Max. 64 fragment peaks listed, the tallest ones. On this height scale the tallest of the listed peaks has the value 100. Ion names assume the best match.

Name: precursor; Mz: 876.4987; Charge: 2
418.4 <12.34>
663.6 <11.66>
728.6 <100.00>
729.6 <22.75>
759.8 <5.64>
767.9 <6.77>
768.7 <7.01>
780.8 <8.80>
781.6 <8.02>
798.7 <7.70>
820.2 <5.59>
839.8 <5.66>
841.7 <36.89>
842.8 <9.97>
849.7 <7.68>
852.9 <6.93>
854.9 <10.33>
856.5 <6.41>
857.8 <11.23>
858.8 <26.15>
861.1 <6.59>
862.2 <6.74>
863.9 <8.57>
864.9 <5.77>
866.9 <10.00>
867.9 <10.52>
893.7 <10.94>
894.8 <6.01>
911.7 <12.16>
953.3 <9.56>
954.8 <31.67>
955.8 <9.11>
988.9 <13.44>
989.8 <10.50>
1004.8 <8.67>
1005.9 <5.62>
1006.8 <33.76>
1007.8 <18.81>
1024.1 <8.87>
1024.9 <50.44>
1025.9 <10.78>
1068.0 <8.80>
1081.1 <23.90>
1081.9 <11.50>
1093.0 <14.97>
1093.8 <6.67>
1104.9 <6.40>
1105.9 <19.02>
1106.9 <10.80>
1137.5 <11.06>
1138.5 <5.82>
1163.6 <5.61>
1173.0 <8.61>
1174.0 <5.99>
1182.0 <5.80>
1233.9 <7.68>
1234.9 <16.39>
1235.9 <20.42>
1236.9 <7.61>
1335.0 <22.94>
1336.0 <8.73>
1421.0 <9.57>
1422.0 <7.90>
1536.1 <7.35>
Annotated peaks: 418.4 -> y4, 728.6 -> y7 +PNV, 841.7 -> y8 +I, 954.8 -> y9 +I, 1068.0 -> y10 +I, 1182.0 -> y11 +N, 820.2 -> y15^2, 798.7 -> b7, 911.7 -> b8 +I, 1024.9 -> b9 +I, 1235.9 -> b11 +PN, 1335.0 -> b12 +V, 1421.0 -> y13-H2O, 893.7 -> b8-H2O, 1006.8 -> b9-H2O, 1104.9 -> b10-NH3, 867.9 -> prec-H2O^2, 729.6 -> y7 isotope, 842.8 -> y8 isotope, 955.8 -> y9 isotope, 1007.8 -> b9-H2O isotope, 1025.9 -> b9 isotope, 1236.9 -> b11 isotope, 1336.0 -> b12 isotope
ID: LTVEQNIIIPNVPSSK
Assignment confidence: near certain, 99%
Mods: none
Formula: C78H134N20O25
Theoretical neutral mass: 1750.9829 Da
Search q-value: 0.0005
Observed mass: 1750.983 Da
Order not shown by the fragments: T2-Q5, P10-N11, P13-K16

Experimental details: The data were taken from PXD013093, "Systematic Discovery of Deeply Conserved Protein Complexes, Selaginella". Species sampled: Selaginella moellendorffii. Sample conditions: run type: fraction series; material: green tissue; extract: native protein extract, size exclusion chromatography; fraction: SEC fraction 23. Protease: trypsin. Acquisition instrument: Orbitrap Fusion Lumos. Fragment masses are of low resolution, good to about 0.5 m/z.